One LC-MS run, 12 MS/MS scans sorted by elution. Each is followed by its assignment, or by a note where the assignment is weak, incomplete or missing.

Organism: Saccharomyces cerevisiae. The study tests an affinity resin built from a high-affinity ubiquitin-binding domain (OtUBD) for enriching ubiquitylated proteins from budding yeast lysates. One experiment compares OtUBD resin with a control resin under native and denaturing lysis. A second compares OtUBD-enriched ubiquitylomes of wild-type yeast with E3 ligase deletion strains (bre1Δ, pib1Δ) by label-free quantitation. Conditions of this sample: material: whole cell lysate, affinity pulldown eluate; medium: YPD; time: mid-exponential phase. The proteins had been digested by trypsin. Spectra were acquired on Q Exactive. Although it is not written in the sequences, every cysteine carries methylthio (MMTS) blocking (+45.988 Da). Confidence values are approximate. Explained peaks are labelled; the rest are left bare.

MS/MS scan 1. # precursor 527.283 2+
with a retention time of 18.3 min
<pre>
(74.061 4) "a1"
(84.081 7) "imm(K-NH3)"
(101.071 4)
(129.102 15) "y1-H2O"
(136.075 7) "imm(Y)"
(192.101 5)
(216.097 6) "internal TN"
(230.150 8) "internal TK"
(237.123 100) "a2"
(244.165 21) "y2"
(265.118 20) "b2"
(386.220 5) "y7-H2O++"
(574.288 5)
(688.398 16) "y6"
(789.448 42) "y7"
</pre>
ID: TYTNTTKPK - 0.90
Modifications: none | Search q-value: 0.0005 | Stretches of unproven order: T1-Y2, N4-K7, P8-K9

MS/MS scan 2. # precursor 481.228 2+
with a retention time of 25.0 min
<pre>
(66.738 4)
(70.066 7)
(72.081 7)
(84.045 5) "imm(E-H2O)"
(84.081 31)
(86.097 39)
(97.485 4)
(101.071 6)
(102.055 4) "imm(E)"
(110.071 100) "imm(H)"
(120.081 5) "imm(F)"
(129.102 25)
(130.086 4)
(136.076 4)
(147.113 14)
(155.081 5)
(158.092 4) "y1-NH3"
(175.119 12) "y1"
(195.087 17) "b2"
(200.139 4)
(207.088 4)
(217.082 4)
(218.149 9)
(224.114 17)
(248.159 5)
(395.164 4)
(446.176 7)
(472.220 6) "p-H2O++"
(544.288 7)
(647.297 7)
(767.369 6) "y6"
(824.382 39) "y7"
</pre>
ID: HGNTEFTR - 0.90
Modifications: none | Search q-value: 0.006 | Stretches of unproven order: N3-T7

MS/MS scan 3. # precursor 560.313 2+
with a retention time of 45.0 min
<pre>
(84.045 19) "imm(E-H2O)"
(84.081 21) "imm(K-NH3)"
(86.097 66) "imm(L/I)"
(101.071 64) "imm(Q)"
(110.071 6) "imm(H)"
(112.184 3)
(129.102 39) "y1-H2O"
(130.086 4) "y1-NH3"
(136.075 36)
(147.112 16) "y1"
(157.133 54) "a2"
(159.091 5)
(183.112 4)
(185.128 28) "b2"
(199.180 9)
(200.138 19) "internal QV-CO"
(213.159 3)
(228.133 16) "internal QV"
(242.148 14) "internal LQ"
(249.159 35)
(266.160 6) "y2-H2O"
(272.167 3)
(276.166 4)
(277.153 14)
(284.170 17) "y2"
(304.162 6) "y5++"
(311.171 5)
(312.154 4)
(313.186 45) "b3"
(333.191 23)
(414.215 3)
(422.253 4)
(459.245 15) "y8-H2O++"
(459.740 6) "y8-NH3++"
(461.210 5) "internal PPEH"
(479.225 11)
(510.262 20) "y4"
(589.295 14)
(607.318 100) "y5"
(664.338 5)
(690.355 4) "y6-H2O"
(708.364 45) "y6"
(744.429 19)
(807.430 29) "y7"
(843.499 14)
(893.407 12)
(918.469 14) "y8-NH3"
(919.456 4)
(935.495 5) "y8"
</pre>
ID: ALQVTPPEHK - 0.99
Modifications: none | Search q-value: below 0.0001 | Stretches of unproven order: A1-L2, P7-E8

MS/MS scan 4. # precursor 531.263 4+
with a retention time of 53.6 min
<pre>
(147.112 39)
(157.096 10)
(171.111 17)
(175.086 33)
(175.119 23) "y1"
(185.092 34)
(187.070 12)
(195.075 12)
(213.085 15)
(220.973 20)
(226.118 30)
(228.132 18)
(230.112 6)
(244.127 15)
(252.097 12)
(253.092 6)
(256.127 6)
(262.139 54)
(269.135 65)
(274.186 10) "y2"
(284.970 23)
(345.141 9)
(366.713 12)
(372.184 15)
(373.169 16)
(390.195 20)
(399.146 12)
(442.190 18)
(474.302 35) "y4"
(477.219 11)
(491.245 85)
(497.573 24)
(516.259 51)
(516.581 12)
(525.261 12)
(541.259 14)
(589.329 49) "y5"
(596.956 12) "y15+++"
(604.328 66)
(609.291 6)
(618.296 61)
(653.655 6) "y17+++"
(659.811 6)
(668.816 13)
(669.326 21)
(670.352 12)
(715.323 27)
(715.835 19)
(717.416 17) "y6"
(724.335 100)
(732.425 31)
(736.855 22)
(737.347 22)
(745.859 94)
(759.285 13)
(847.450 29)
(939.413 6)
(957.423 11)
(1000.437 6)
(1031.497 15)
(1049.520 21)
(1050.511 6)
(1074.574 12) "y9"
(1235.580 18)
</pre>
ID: YGLSHDHTHDEIKDTVVR - 0.90
Modifications: none | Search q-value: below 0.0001 | Stretches of unproven order: G2-L3, S4-H9, D10-I12, T15-V16

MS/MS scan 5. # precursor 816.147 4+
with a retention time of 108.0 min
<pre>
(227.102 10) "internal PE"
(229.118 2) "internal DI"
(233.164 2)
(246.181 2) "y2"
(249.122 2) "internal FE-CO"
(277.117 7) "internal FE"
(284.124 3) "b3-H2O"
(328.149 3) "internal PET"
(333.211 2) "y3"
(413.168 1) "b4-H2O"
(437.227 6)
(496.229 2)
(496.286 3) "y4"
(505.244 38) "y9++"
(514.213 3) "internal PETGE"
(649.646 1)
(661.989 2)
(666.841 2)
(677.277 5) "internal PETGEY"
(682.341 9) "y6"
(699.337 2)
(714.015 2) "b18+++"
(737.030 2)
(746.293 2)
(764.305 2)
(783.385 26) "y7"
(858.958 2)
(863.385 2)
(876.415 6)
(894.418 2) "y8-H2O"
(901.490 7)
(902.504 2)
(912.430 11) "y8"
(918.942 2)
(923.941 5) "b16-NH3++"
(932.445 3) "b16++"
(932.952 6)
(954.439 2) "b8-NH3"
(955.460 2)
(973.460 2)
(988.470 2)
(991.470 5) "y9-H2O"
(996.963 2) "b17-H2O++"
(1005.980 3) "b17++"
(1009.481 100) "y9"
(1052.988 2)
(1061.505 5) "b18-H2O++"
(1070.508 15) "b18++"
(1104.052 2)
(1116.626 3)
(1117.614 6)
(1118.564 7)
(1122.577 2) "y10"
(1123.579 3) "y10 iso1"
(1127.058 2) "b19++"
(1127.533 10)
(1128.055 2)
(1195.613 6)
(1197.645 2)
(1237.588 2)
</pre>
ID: ETAEQFKHQHGDKVDIFEIPETGEYSVK - 0.90
Modifications: none | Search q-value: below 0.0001 | Stretches of unproven order: E1-I16, G23-E24, V27-K28

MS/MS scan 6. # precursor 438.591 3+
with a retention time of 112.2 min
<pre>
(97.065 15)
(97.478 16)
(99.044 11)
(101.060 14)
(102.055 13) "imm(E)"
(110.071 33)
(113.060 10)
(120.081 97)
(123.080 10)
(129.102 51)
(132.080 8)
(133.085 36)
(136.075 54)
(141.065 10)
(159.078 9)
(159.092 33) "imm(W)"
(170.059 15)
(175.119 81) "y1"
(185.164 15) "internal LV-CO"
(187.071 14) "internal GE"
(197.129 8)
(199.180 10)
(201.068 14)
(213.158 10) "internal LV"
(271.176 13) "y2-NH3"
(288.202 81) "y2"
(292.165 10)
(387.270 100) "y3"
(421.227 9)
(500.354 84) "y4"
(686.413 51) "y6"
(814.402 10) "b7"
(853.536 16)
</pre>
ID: WKEALGELVIR - 0.99
Modifications: none | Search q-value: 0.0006 | Stretches of unproven order: W1-L5, G6-E7

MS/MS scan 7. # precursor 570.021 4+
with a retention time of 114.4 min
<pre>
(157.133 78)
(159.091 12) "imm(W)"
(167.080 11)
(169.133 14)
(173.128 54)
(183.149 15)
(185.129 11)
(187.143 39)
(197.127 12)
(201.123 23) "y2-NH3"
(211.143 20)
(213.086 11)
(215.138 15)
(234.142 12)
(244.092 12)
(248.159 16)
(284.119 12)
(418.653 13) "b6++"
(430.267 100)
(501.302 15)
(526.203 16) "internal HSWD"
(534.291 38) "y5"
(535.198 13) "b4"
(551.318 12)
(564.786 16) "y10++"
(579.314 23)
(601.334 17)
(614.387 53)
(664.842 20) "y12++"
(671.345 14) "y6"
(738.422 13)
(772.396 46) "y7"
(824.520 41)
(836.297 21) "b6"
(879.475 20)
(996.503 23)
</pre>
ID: YM(+15.99)HSWDLSLENLTHSQTAK - 0.90
Modifications: oxidation on M2 | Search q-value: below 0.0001 | Stretches of unproven order: Y1-S4, W5-D6, S8-L9, E10-L12, S15-K19

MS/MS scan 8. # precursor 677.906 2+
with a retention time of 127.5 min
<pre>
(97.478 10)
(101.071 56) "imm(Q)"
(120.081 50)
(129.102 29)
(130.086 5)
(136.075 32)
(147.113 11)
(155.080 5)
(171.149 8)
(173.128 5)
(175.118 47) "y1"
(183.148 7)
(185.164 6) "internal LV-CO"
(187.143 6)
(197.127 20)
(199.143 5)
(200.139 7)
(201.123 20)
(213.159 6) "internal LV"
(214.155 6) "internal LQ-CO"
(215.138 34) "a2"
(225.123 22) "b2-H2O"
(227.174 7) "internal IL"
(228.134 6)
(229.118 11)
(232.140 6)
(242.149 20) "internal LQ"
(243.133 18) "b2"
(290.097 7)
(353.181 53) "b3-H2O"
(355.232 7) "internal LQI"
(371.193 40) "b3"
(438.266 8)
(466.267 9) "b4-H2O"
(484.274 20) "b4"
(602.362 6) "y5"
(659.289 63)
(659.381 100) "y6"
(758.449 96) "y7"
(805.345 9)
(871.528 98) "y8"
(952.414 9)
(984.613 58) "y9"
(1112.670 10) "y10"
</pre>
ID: ELQILVGSQLVR - 0.99
Modifications: none | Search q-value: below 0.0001 | Stretches of unproven order: E1-L2, S8-V11

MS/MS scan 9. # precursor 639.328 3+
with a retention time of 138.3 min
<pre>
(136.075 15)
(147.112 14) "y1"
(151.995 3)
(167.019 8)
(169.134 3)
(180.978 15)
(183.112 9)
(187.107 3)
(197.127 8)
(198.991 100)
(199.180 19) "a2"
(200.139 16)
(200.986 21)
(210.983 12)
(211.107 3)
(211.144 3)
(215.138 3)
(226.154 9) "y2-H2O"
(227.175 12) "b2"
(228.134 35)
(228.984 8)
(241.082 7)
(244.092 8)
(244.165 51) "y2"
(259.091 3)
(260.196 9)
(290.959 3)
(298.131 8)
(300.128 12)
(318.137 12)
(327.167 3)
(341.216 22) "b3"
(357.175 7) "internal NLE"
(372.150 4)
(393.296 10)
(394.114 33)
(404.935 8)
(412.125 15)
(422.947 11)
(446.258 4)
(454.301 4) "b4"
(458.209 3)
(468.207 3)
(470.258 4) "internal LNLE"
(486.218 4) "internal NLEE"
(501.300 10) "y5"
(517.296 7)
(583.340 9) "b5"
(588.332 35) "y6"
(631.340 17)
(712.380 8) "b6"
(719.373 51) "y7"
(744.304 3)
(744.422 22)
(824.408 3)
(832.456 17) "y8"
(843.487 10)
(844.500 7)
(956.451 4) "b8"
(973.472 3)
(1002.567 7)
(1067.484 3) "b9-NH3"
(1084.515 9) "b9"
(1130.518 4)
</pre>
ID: LLNLEEEDQIMSGSLPK - 0.50; LLNLEEEDQIMSGSIPK - 0.50
The sequence fits with Ile and with Leu.

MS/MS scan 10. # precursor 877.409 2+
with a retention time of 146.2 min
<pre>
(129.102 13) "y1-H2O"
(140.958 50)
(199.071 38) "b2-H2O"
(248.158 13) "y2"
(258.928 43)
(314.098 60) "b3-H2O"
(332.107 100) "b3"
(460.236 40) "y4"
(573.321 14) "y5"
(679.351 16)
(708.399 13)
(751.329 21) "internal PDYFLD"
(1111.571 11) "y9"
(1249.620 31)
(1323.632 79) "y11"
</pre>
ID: DTDVPDYFLDLPDTK - 0.90
Modifications: none | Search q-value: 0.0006 | Stretches of unproven order: D1-D3, P5-D6, Y7-D10, P12-D13, T14-K15

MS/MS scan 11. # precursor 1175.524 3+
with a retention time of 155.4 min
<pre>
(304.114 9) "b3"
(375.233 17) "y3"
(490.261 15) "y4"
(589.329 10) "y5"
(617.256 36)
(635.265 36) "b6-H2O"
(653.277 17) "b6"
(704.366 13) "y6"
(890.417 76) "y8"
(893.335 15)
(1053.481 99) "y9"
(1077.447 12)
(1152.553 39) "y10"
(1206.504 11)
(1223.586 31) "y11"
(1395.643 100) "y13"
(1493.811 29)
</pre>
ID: SDTFTTPTAEM(+15.99)M(+15.99)EAALEASIGDAVYGEDVDTVR - 0.90
Modifications: oxidation on M11 and oxidation on M12 | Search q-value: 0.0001 | Stretches of unproven order: S1-T3, F4-T6, P7-I20, G21-D22, G26-E27, T31-R33

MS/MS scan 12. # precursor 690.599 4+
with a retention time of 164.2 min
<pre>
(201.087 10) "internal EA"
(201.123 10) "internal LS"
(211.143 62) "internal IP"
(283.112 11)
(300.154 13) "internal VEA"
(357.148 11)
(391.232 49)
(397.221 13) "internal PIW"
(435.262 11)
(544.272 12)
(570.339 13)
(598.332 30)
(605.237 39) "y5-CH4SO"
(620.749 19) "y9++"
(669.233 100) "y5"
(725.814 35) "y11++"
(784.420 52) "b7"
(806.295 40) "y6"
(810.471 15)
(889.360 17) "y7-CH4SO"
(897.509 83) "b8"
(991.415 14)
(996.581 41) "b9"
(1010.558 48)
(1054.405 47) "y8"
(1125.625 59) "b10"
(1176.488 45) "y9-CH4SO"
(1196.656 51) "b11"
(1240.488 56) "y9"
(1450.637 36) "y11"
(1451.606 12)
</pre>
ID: SVLLSHFLVEAIPIWTFHPM(+15.99)CEK - 0.90
Modifications: oxidation on M20 | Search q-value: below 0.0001 | Stretches of unproven order: S1-F7, P13-I14, T16-F17, P19-K23